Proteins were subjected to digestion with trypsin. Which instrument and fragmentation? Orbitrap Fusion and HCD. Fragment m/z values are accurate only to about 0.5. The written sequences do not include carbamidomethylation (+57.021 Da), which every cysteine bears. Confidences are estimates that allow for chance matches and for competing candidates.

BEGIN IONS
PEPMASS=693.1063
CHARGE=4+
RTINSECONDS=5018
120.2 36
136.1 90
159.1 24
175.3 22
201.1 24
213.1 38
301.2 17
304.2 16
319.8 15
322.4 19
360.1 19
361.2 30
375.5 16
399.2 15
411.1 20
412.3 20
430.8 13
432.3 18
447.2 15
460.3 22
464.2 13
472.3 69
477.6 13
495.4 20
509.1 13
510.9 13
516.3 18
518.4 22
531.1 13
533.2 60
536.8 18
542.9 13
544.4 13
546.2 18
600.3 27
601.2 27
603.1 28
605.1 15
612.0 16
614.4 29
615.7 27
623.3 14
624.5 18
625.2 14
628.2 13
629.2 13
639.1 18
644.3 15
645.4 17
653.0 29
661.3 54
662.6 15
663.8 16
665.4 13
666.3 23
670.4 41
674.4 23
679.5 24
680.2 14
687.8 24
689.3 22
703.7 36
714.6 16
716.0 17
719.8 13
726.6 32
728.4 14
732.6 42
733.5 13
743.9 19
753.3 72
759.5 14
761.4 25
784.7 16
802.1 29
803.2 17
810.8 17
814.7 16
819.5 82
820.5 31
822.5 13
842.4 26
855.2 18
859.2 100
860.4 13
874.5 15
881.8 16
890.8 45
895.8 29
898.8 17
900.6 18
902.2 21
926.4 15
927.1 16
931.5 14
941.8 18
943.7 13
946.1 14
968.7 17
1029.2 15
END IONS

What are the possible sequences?
1. FRDVKDLDIVGVFPDYASAQTAWR - 99%

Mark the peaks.
120.2 = imm. F, 136.1 = imm. Y, 159.1 = imm. W, 175.3 = y1, 304.2 = b2, 361.2 = y2, 432.3 = y3, 495.4 = b8++, 518.4 = b4, 533.2 = y4, 661.3 = y5, 670.4 = b12-H2O++, 679.5 = b12++, 703.7 = b19+++, 732.6 = y6, 733.5 = y6 iso1, 753.3 = b13++, 761.4 = b6, 819.5 = y7, 820.5 = y7 iso1, 859.2 = b15++, 874.5 = b7, 890.8 = y16++ or y8

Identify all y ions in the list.
y1, y2, y3, y4, y5, y6 and y7.

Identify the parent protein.
DUF4170 domain-containing protein (BK022_12385, A0A1S1P095), residues 27 to 50.

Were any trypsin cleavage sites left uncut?
missed=2; after R2 and K5.